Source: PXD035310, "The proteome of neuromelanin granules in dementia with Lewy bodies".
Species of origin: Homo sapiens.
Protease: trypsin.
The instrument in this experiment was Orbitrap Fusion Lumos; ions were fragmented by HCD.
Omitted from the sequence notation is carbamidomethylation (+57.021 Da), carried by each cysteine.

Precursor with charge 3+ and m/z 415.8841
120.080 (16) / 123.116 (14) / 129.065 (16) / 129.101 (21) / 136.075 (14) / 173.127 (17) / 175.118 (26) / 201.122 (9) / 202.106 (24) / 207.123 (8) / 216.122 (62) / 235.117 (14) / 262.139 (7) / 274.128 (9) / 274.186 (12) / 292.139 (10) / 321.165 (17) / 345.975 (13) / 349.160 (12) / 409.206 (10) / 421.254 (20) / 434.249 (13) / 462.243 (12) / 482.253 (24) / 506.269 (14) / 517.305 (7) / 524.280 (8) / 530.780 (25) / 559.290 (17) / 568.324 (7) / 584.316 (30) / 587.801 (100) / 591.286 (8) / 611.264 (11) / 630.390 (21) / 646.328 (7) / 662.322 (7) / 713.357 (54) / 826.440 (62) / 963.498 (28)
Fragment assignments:
- y(1), 175.12
- y(2), 274.19
- y(3), 421.25
- y(4), 584.32
- y(5), 713.36
- y(6), 826.44
- y(7), 963.50
- y(7)²⁺, 482.25
- y(8)²⁺, 530.78
- y(9)²⁺, 559.29
- y(10)²⁺, 587.80
- b(2), 129.07
- b(7), 662.32
- PH-CO internal, 207.12
- PH internal, 235.12
- GPH internal, 292.14
- GGPH internal, 349.16
- Imm-F, 120.08
- Imm-Y, 136.08
Match: AGGPHLEYFVR
Match confidence: 99%
Modified residues: none
Molecular formula: C58H84N16O15
Calculated monoisotopic mass: 1244.6302 Da
Precursor error: +0.2 ppm
From protein: Tyrosine 3-monooxygenase (TH, P07101)
Protein positions: 154-164
Organism: Homo sapiens
Order not fixed by the main ion series: none